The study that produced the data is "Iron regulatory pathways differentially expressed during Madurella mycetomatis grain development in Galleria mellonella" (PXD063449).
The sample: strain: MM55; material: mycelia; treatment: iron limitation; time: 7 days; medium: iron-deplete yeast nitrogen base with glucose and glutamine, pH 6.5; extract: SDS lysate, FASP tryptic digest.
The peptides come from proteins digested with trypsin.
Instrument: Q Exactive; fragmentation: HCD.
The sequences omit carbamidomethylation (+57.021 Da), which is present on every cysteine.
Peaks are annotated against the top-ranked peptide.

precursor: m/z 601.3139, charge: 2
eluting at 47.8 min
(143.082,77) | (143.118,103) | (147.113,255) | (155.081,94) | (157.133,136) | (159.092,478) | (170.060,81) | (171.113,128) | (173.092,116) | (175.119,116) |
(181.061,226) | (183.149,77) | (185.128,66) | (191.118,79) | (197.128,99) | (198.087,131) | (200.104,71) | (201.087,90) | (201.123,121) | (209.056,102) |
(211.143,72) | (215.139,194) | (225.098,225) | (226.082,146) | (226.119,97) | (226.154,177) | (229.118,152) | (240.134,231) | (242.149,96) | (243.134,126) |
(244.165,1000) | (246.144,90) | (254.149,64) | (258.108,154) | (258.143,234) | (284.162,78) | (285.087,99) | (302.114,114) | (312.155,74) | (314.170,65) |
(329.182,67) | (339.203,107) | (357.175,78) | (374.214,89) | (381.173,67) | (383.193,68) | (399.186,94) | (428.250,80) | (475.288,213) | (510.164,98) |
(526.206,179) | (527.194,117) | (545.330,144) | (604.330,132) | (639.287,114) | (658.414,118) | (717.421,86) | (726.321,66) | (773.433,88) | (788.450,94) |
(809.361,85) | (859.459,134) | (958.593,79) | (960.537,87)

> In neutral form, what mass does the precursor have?
Result 1200.613 Da; calc: (m/z − 1.00728) × 2.

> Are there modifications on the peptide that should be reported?
No modifications to list.

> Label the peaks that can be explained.
244.165,y2
159.092,imm. W
147.113,y1
225.098,b2-H2O
526.206,b4-H2O
226.154,y2-H2O
226.082,b2-NH3
545.330,y5
658.414,y6
639.287,b5-H2O
773.433,y7
726.321,b6-H2O

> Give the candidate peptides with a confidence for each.
QNWDLSTLPK
Posterior probability: 99%

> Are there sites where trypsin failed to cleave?
None.

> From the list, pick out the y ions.
y1, y2, y5, y6 and y7.